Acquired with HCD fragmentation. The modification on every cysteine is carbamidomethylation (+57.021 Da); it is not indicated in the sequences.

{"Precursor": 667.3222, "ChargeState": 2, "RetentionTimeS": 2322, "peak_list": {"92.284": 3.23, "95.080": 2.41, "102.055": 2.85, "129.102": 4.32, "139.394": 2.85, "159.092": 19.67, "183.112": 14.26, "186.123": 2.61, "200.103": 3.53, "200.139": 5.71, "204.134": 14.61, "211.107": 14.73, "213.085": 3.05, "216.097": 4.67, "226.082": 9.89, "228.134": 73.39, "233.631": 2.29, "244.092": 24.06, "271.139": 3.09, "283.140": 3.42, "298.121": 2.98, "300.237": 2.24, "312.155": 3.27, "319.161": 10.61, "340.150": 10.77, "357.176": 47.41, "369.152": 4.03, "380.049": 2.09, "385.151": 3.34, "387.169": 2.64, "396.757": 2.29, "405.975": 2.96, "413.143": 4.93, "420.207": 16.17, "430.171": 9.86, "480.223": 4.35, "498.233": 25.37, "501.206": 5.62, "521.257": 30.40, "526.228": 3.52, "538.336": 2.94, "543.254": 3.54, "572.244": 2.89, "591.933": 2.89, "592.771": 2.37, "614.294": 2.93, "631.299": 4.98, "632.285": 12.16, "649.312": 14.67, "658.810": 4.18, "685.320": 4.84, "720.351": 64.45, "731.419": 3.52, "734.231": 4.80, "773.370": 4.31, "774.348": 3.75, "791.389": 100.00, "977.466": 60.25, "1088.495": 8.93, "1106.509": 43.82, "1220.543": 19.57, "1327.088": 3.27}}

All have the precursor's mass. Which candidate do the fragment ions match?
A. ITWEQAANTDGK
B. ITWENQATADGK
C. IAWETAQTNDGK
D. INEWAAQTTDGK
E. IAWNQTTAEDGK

D; INEWAAQTTDGK. Match counts for b and y ions: 4 for A, 3 for B, 3 for C, 14 for D and 3 for E.

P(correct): 99%
Fragment ions: 102.055 imm(E); 129.102 y1-H2O+; 159.092 imm(W); 186.123 y2-H2O+; 200.103 int AQ; 200.139 a2+; 204.134 y2+; 211.107 b2-NH3+; 216.097 int NE-CO; 226.082 int NE-H2O; 228.134 b2+; 244.092 int NE; 271.139 int AAQ; 319.161 y3+; 340.150 b3-NH3+; 357.176 b3+; 420.207 y4+; 430.171 int NEW; 501.206 int NEWA; 521.257 y5+; 526.228 b4-NH3+; 543.254 b4+; 614.294 b5+; 631.299 y6-H2O+; 632.285 y6-NH3+; 649.312 y6+; 658.810 prec-NH3++; 720.351 y7+; 773.370 y8-H2O+; 791.389 y8+; 977.466 y9+; 1088.495 y10-H2O+; 1106.509 y10+; 1220.543 y11+